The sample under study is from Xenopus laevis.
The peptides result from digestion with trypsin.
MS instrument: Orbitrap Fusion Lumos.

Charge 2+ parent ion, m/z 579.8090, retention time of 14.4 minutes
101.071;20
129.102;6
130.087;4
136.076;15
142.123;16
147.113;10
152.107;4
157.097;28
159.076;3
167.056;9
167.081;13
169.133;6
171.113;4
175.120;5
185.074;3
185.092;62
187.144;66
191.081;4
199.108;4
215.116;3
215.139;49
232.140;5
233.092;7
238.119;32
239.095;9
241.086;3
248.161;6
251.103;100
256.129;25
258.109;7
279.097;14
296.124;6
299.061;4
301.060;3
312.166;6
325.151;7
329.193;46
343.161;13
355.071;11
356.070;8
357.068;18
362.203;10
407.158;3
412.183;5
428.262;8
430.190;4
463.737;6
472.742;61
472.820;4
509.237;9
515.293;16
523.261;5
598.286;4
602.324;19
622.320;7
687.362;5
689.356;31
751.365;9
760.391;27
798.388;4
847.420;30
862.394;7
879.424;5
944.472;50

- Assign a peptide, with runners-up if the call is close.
  ITPSASSSVPGR
Confidence in the match: 99%

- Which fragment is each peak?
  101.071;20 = n/a
129.102;6 = n/a
130.087;4 = n/a
136.076;15 = n/a
142.123;16 = n/a
147.113;10 = n/a
152.107;4 = n/a
157.097;28 = int(PS-CO)
159.076;3 = int(SA)
167.056;9 = n/a
167.081;13 = int(PS-H2O)
169.133;6 = n/a
171.113;4 = int(TP-CO)
175.120;5 = y1
185.074;3 = n/a
185.092;62 = int(PS)
187.144;66 = a2
191.081;4 = n/a
199.108;4 = int(TP)
215.116;3 = y2-NH3
215.139;49 = b2
232.140;5 = y2
233.092;7 = n/a
238.119;32 = int(PSA-H2O)
239.095;9 = n/a
241.086;3 = n/a
248.161;6 = n/a
251.103;100 = n/a
256.129;25 = int(PSA)
258.109;7 = n/a
279.097;14 = n/a
296.124;6 = n/a
299.061;4 = n/a
301.060;3 = n/a
312.166;6 = y3-NH3
325.151;7 = n/a
329.193;46 = y3
343.161;13 = int(PSAS)
355.071;11 = n/a
356.070;8 = n/a
357.068;18 = n/a
362.203;10 = n/a
407.158;3 = n/a
412.183;5 = n/a
428.262;8 = y4
430.190;4 = int(PSASS)
463.737;6 = y10-H2O²⁺
472.742;61 = y10²⁺
472.820;4 = n/a
509.237;9 = n/a
515.293;16 = y5
523.261;5 = y11²⁺
598.286;4 = n/a
602.324;19 = y6
622.320;7 = n/a
687.362;5 = n/a
689.356;31 = y7
751.365;9 = n/a
760.391;27 = y8
798.388;4 = n/a
847.420;30 = y9
862.394;7 = n/a
879.424;5 = n/a
944.472;50 = y10
Probable second peptide in the scan: DYQELM(ox)NTK (2+, m/z 579.26): 147.113 (y1), 248.161 (y2), 279.097 (b2), 362.203 (y3), 407.158 (b3), 509.237 (y4), 622.320 (y5), 751.365 (y6), 879.424 (y7)